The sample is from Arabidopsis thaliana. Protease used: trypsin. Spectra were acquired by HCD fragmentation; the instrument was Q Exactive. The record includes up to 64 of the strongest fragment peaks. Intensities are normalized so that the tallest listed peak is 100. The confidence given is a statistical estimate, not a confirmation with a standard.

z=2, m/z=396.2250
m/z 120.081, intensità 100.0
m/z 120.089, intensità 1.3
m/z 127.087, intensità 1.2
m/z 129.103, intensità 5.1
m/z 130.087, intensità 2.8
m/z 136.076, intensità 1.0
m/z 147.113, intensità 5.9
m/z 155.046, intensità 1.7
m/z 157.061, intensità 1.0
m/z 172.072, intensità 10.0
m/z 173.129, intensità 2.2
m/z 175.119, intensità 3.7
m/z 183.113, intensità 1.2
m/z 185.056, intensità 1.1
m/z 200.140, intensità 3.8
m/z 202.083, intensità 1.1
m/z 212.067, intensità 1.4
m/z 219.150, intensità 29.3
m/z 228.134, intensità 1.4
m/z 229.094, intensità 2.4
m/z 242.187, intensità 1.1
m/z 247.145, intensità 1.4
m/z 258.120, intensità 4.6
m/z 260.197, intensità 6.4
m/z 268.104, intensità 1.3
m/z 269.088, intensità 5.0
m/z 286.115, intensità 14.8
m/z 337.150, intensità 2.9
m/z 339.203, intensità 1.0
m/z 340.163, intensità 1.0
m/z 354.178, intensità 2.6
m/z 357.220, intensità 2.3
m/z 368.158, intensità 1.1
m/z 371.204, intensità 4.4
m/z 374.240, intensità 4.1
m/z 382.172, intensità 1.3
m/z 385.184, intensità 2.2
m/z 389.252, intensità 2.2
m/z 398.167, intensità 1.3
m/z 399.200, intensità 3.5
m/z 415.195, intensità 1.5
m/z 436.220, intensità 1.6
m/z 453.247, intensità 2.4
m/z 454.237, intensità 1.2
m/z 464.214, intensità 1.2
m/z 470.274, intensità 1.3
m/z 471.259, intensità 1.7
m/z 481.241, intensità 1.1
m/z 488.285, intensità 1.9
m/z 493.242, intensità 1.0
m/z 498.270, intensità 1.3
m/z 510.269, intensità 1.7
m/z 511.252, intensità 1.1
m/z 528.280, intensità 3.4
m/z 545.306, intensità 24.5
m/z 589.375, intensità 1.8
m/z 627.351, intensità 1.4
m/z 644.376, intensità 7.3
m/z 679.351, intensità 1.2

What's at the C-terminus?
Lysine, symbol K.

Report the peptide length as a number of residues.
A total of 7 residues.

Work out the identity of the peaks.
m/z 147.113: y1 +K
m/z 260.197: y2 +L
m/z 374.240: y3 +N
m/z 488.285: y4 +N
m/z 545.306: y5 +G
m/z 644.376: y6 +V
m/z 247.145: b2 +FV
m/z 129.103: y1-H2O
m/z 130.087: y1-NH3
m/z 242.187: y2-H2O
m/z 470.274: y4-H2O
m/z 471.259: y4-NH3
m/z 528.280: y5-NH3
m/z 627.351: y6-NH3
m/z 219.150: a2
m/z 172.072: int. GN
m/z 200.140: int. NL-CO
m/z 228.134: int. NL
m/z 229.094: int. NN
m/z 286.115: int. GNN
m/z 385.184: int. VGNN
m/z 399.200: int. GNNL
m/z 120.081: imm F

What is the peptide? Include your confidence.
#1 FVGNNLK (99%)

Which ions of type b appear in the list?
b2.

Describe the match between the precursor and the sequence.
The expected m/z is 396.2241, making the error +2.2 ppm.

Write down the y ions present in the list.
y1, y2, y3, y4, y5 and y6.

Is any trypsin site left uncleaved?
No.